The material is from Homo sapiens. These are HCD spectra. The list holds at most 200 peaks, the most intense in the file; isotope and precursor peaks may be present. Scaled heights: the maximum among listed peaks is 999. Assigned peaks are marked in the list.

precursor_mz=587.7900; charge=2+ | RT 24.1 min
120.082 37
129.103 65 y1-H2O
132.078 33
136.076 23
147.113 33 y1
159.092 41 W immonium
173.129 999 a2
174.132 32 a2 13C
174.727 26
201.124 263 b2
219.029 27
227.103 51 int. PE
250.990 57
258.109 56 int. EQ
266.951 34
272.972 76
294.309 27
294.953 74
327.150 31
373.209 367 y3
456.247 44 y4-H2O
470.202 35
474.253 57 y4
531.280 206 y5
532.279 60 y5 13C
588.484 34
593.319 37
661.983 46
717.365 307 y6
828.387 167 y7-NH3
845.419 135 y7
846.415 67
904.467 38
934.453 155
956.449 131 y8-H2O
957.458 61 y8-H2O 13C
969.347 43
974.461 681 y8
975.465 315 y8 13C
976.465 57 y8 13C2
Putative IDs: {"TVEQWGTPEK": "confident, 99%"}
Formula: C52H79N13O18
Mass error: -1.0 ppm
Share of listed intensity explained: 82%
Protein match: E3 ubiquitin-protein ligase NEDD4 (NEDD4, P46934)
Residues: 1270-1279
Precursor neutral mass: 1173.565 Da